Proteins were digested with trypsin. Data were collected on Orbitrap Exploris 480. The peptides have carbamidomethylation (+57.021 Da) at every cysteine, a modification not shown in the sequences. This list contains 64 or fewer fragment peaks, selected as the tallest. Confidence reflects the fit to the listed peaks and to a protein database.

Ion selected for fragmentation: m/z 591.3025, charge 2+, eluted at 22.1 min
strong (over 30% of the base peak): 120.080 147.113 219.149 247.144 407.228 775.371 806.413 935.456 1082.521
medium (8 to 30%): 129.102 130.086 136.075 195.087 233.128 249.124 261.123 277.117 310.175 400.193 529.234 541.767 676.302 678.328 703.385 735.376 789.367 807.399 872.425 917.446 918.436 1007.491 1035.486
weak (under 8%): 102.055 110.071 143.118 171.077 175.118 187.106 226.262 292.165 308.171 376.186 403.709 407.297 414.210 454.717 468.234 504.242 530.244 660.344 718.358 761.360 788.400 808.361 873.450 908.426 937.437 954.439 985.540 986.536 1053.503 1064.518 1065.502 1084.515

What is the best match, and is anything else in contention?
VFEAGRDPYK
ID confidence: 0.99

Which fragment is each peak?
imm. E (102.06) | imm. F (120.08) | y1-H2O (129.10) | y1-NH3 (130.09) | imm. Y (136.08) | y1 (147.11) | a2 (219.15) | internal PY-CO (233.13) | b2 (247.14) | internal FE-CO (249.12) | internal PY (261.12) | internal FE (277.12) | y2-H2O (292.17) | y2 (310.18) | b3 (376.19) | internal AGRD (400.19) | y7(2+) (403.71) | y3 (407.23) | internal EAGR (414.21) | y8(2+) (468.23) | b5 (504.24) | y9(2+) (541.77) | b6 (660.34) | y6 (735.38) | b7 (775.37) | y7-H2O (788.40) | y7 (806.41) | b8 (872.43) | y8-H2O (917.45) | y8-NH3 (918.44) | y8 (935.46) | a9 (1007.49) | b9 (1035.49) | y9-H2O (1064.52) | y9-NH3 (1065.50) | y9 (1082.52)

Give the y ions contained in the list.
y1, y2, y3, y6, y7, y8 and y9.

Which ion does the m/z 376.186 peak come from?
m/z 376.186, ion b3, the first 3 residues (VFE), charge 1+.

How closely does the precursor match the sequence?
Error in ppm: +2.3 (calculated m/z 591.3011).